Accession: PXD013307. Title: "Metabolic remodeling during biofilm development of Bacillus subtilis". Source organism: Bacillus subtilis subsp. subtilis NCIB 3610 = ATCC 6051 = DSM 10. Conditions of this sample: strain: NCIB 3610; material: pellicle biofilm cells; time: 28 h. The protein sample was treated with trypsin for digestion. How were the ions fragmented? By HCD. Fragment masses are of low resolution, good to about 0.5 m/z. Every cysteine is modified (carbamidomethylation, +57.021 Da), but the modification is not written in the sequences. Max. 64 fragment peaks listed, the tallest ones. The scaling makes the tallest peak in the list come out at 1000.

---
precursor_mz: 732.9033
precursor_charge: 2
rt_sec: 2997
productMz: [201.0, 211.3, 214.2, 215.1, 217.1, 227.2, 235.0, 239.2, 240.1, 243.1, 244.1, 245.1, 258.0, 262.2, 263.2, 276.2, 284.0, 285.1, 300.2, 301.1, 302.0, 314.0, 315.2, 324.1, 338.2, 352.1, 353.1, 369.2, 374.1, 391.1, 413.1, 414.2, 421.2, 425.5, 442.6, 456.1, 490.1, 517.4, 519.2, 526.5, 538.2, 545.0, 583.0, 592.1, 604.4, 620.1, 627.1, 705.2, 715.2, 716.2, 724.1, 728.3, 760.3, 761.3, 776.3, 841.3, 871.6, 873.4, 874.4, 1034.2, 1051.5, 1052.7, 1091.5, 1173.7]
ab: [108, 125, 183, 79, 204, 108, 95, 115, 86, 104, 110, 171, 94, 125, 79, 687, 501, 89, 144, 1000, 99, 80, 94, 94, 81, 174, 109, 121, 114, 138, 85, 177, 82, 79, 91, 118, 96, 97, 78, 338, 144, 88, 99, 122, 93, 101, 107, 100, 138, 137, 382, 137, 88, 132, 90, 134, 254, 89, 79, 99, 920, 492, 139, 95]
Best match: WNIPLLTHVDTR (prob. 0.99)
Modified residues: none | Theoretical neutral mass: 1463.7885 Da | Cleavages seen: 7 of 11 | Measured neutral mass: 1463.792 Da | Stretches of unproven order: W1-N2, P4-L5, T7-H8, T11-R12
Interpreted peaks:
y2	276.2
b2-NH3	284.0
b2	301.1
y3	391.1
b3	414.2
y7(2+)	421.2
y4	490.1
y9(2+)	526.5
y10(2+)	583.0
parent-H2O(2+)	724.1
y6	728.3
y7	841.3
y9	1051.5
y9 isotope	1052.7